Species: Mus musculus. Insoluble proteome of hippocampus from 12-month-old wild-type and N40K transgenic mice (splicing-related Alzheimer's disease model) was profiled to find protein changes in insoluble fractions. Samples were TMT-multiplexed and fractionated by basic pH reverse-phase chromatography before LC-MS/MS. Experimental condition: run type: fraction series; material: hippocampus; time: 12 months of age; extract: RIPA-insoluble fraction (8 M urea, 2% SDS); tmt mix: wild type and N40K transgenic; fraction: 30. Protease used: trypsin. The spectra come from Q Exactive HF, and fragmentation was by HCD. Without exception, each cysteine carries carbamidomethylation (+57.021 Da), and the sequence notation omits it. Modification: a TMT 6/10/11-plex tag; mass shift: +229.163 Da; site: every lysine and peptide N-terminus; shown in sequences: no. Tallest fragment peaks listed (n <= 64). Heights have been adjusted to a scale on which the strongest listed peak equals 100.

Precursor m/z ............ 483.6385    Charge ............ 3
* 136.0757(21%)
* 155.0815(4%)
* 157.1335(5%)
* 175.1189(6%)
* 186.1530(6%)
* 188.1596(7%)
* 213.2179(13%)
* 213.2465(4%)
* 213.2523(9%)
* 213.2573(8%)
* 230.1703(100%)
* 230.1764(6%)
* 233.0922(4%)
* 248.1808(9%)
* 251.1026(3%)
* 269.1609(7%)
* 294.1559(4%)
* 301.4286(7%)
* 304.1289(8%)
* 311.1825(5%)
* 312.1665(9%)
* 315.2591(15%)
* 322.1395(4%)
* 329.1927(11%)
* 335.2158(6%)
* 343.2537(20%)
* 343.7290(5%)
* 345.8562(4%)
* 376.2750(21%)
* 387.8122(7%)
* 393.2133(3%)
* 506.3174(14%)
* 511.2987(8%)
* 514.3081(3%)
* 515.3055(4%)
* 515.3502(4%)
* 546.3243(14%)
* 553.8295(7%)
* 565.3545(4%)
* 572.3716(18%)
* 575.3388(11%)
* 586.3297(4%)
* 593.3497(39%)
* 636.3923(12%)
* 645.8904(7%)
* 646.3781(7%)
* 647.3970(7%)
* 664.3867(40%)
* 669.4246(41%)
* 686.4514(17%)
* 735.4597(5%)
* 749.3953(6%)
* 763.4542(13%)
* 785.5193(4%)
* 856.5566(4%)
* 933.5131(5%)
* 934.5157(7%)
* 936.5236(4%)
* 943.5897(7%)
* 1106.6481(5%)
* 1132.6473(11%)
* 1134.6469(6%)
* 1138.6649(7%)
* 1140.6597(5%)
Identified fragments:
* 136.0757 = Y immonium
* 155.0815 = internal-PG
* 230.1703 = cleaved tag
* 233.0922 = internal-YS-H2O
* 251.1026 = internal-YS
* 304.1289 = internal-YSA-H2O
* 311.1825 = internal-PGR
* 315.2591 = a1
* 322.1395 = internal-YSA
* 335.2158 = y4-NH3 2+
* 343.2537 = b1
* 343.7290 = y4 2+
* 376.2750 = y1
* 506.3174 = b2
* 515.3502 = y2-NH3
* 553.8295 = y8 2+
* 565.3545 = a3
* 572.3716 = y3-NH3
* 575.3388 = b3-H2O
* 593.3497 = b3
* 636.3923 = a4
* 646.3781 = b4-H2O
* 664.3867 = b4
* 669.4246 = y4-NH3
* 686.4514 = y4
* 735.4597 = a5
* 763.4542 = b5
* 785.5193 = y5
* 856.5566 = y6
* 943.5897 = y7
* 1106.6481 = y8
Interpretation: LYSAVPGRK
Confidence: 0.99
Formula: C61[13C]8H115N15[15N]2O16 | Precursor mass error: +1.4 ppm | Bonds covered: 6 of 8 | Precursor neutral mass: 1447.894 Da | Residues the ladder does not order: P6-R8